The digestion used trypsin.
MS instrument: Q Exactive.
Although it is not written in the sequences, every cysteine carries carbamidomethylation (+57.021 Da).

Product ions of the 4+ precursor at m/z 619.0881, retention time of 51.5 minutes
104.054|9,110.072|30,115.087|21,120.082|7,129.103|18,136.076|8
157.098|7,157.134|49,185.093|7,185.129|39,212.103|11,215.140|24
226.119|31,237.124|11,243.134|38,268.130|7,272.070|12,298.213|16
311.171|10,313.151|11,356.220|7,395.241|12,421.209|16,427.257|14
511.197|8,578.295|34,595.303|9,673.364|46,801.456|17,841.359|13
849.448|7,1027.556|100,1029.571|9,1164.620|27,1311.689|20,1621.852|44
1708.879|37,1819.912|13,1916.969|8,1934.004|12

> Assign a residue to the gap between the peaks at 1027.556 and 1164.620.
For a gap of 137.064, the match is histidine (H), with residue mass 137.059.

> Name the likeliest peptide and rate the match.
AILELPQSPNVFHPEKPSAVGSR, secure, 99%

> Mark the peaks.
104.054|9 ?,110.072|30 imm. H,115.087|21 ?,120.082|7 imm. F,129.103|18 internal VG-CO,136.076|8 ?
157.098|7 internal VG,157.134|49 a2,185.093|7 internal SP,185.129|39 b2,212.103|11 internal PN,215.140|24 internal LE-CO
226.119|31 internal PQ,237.124|11 ?,243.134|38 internal LE,268.130|7 ?,272.070|12 ?,298.213|16 b3
311.171|10 internal PNV,313.151|11 internal PQS,356.220|7 internal ILE,395.241|12 ?,421.209|16 ?,427.257|14 b4
511.197|8 ?,578.295|34 ?,595.303|9 internal PNVFH,673.364|46 y7,801.456|17 y8,841.359|13 ?
849.448|7 ?,1027.556|100 y10,1029.571|9 ?,1164.620|27 y11,1311.689|20 y12,1621.852|44 y15
1708.879|37 y16,1819.912|13 y17-NH3,1916.969|8 y18-NH3,1934.004|12 y18